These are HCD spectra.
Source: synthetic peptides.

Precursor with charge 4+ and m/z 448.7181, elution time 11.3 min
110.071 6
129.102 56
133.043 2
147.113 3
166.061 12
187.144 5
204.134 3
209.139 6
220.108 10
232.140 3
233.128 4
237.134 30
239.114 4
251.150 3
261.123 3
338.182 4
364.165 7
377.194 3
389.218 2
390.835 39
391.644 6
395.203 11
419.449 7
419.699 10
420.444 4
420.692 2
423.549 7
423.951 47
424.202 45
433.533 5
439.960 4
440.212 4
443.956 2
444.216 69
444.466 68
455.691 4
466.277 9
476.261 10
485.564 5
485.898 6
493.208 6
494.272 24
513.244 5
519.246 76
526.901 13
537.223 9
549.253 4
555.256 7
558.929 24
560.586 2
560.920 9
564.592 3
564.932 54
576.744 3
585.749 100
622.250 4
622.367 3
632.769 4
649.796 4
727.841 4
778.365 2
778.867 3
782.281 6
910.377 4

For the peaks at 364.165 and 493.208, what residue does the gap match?
It works out to 129.043, which fits glutamate (E) (residue mass 129.043).

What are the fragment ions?
y1 147.113
y2 204.134
y3 364.165
y4 493.208
y5 622.250
y6 782.281
y6++ 391.644
y7 910.377
y7++ 455.691
y8++ 537.223
y9++ 585.749
y9+++ 390.835
y10++ 649.796
y10+++ 433.533
y12++ 727.841
y12+++ 485.564
y13++ 778.365
y13+++ 519.246
y14+++ 564.932
y14++++ 423.951
b2 237.134
b3 338.182
b4 395.203
b5 494.272
b6 622.367
b14+++ 549.253
y1-H2O 129.102
y9-H2O++ 576.744
b4-H2O 377.194
b5-H2O 476.261
a2 209.139
a5 466.277
prec-H2O++++ 444.216
prec-NH3++++ 444.466
PY-CO internal 233.128
HT internal 239.114
PY internal 261.123
KPY internal 389.218
Imm-H 110.071
Imm-C(cam) 133.043
y14++++ M+1 424.202
y12+++ M+1 485.898
y13++ M+1 778.867

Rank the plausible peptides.
VHTGVKPYKC[+57.0215]EEC[+57.0215]GK
Estimated confidence: 0.99